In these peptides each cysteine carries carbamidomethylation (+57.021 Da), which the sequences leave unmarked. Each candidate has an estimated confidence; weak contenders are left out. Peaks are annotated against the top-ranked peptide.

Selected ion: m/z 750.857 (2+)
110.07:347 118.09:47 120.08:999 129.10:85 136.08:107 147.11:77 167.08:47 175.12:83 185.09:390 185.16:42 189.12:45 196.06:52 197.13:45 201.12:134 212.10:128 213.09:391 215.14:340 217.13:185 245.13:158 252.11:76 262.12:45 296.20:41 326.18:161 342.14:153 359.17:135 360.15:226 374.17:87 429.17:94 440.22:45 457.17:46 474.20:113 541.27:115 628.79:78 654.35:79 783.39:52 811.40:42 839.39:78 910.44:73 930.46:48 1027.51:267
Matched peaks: Imm-F (120.08); b2 (213.09); a2 (185.09); Imm-H (110.07); LT internal (215.14); y9 (1027.51); b3 (360.15); PF-CO internal (217.13); y3 (326.18); PF internal (245.13); b3-H2O (342.14); PFN internal (359.17); NP internal (212.10); y5 (541.27); b4 (474.20); PFE internal (374.17); y6 (654.35); NH internal (252.11); y7 (783.39); y8 (930.46); y1 (118.09); b4-NH3 (457.17); FN internal (262.12); y2 (189.12); LT-H2O internal (197.13); y4 (440.22)
Best candidate: DPFNPFELTNHAV [0.99]
PTMs: none
Chemical formula: C69H97N17O21
Matched intensity: 82%
From protein: Dipeptidyl peptidase 1 (CTSC, P53634)
Position in protein: 395-407
Precursor neutral mass: 1499.699 Da
Order not fixed by the main ion series: D1-P2

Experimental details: Sample organism: Homo sapiens. Experimental condition: clinical group: rheumatoid arthritis; material: CD14+ monocytes; treatment: tocilizumab; time: 4 months; method: LC-MS/MS Q Exactive. Ion dissociation was performed by HCD.